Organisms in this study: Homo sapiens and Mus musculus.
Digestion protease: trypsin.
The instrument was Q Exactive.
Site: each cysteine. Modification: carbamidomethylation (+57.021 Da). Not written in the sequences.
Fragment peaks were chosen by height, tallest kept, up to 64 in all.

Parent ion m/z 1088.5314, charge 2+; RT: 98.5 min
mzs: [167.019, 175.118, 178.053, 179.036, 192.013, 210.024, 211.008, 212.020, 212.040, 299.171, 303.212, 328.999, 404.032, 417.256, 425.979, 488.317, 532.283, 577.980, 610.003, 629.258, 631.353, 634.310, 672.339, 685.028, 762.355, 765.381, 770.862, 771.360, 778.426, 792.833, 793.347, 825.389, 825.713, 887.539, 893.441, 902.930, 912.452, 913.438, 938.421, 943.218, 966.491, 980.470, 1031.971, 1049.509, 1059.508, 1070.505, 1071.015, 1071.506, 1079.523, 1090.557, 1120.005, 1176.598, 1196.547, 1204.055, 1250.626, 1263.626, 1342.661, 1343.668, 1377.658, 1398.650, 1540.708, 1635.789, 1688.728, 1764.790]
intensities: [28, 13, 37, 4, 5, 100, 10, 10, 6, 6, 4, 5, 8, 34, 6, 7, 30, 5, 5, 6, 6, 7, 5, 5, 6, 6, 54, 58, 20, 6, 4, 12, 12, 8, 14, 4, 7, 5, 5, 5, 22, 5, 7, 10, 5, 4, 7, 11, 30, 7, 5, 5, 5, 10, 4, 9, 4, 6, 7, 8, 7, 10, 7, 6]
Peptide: LGLQEGSNNSSPVDFVN[+0.9840]NKR (98%)
Modifications: deamidation on N17
Chemical formula: C91H146N28O34
Bonds covered: 12 of 19
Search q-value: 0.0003
Protein: Sperm-associated antigen 5 (SPAG5, Q96R06)
Location: 56-75
Organism: Homo sapiens
Explained peaks: y3 (417.256); y4 (532.283); precursor-H2O²⁺ (1079.523); y6 (778.426); y7 (893.441); y1 (175.118); y15 (1635.789); y11 (1263.626); b14 (1398.650); y12 (1377.658); y5 (631.353); int GLQ (299.171); y16 (1764.790); y17-NH3²⁺ (938.421); b9 (913.438); y10 (1176.598); y2 (303.212)